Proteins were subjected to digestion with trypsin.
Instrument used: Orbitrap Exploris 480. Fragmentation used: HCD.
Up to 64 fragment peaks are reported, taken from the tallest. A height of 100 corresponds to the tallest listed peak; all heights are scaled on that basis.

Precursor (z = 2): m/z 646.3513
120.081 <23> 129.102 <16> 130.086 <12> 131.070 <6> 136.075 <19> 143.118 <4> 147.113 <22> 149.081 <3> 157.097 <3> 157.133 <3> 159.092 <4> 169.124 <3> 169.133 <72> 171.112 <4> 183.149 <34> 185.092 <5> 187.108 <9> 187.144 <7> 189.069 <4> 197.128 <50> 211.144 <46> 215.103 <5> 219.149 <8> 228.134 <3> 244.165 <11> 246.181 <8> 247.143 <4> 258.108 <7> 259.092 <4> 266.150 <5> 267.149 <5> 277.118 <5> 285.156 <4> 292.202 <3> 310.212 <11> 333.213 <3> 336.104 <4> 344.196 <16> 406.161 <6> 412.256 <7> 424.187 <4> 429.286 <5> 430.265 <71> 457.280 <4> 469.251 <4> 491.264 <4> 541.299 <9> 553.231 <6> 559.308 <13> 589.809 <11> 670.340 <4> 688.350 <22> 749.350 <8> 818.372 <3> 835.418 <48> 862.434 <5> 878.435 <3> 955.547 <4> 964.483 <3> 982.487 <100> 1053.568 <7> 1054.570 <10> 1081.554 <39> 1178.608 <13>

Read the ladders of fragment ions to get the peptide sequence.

The precursor is at m/z 646.3513, its charge is 2+, and its neutral mass is 1290.688 Da.

y ions in order from the C-terminus, measured from water plus a proton (19.018):
y1 147.113: +128.095 = K
y2 246.181: +99.068 = V
y3 333.213: +87.032 = S
y4 430.265: +97.052 = P
y5 559.308: +129.043 = E
y6 688.350: +129.042 = E
y7 835.418: +147.068 = F
y8 982.487: +147.069 = F
y9 1081.554: +99.067 = V
y10 1178.608: +97.054 = P
Gap between the last y ion and the whole peptide (MH+): 113.09 = L/I

The b series is read from the N-terminus and starts from a proton (1.007):
b2 211.144: +210.137 = a gap, perhaps L/I + P
b3 310.212: +99.068 = V
b4 457.280: +147.068 = F
b ion 862.434: +405.154 = a gap (residues unknown)

The spectrum matches LPVFFEEPSVK, whose calculated mass is 1290.686 Da. The masses do not tell L from I, so that choice is not read from the ladders.

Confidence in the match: 99%
Peak annotations:
982.487: y8
169.133: internal-PV-CO
430.265: y4
197.128: internal-PV
835.418: y7
211.144: b2
1081.554: y9
183.149: a2
120.081: Imm-F
147.113: y1
688.350: y6
344.196: internal-PVF
129.102: y1-H2O
1178.608: y10
559.308: y5
130.086: y1-NH3
589.809: y10++
310.212: b3
541.299: y5-H2O
187.108: internal-SV
246.181: y2
749.350: internal-PVFFEE
219.149: internal-VF-CO
412.256: y4-H2O
406.161: internal-FEE
553.231: internal-FFEE
277.118: internal-FE
429.286: a4
862.434: b7
185.092: internal-PS
670.340: y6-H2O
491.264: internal-PVFF
424.187: internal-FFE
457.280: b4
247.143: internal-VF
259.092: internal-EE
292.202: b3-H2O
964.483: y8-H2O
333.213: y3
157.097: internal-PS-CO